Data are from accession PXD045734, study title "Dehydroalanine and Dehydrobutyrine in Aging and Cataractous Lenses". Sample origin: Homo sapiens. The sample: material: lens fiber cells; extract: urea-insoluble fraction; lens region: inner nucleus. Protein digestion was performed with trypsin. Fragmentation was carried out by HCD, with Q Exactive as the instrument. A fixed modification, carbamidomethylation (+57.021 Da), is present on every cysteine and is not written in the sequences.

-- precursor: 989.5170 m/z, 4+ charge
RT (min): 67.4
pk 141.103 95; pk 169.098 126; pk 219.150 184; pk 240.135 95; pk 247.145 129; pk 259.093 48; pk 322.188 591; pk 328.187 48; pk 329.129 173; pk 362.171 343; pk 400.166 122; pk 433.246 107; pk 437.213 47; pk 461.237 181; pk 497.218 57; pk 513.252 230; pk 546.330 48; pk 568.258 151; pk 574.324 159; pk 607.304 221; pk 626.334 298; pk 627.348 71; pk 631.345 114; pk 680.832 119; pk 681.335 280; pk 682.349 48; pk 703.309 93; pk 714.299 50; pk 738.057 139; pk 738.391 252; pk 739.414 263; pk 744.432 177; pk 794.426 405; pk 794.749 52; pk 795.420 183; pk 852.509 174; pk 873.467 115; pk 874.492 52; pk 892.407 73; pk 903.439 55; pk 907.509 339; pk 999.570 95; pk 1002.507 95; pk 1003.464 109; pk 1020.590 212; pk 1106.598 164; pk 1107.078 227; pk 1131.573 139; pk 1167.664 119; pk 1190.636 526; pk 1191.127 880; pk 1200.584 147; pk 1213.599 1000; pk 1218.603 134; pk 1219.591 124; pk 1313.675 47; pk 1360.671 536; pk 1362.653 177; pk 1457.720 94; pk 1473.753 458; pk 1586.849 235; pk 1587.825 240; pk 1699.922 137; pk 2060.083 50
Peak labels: y2 (322.188); y3 (437.213); y5 (703.309); y8 (1003.464); y10 (1213.599); y10^2 (607.304); y11 (1360.671); y11^2 (680.832); y12 (1473.753); y13 (1586.849); y14 (1699.922); y19^2 (1106.598); y19^3 (738.057); y21^2 (1190.636); b2 (247.145); b3 (362.171); b4 (461.237); b5 (574.324); b6 (631.345); b7 (744.432); b8 (873.467); b9 (1002.507); b10 (1131.573); b11 (1218.603); b11-H2O (1200.584); b12-H2O (1313.675); b14-H2O (1457.720); a2 (219.150); a4 (433.246); a5 (546.330); internal PA-CO (141.103); internal PA (169.098); internal APA (240.135); internal EE (259.093); internal DVL (328.187); internal PAC (329.129); internal APAC (400.166); internal PAPAC (497.218); internal PACAL (513.252); internal PAPACA (568.258); internal PACALL (626.334); y11^2 M+1 (681.335); y19^3 M+1 (738.391); y21^2 M+1 (1191.127)
Ranking:
1) FVDVLGLEEESLGSVPAPACALLLLFPLTAQHEN[+0.9840]FR picked at isotope +1, 90%
Calculated monoisotopic mass: 3953.0285 Da
Share of listed intensity explained: 76%
Protein: Ubiquitin carboxyl-terminal hydrolase isozyme L1 (UCHL1, P09936)
Organism: Homo sapiens
Residues whose order the peaks leave open: F1-V2, L12-V15, P16-A17, P18-L22, P27-L28, T29-Q31, H32-E33, F35-R36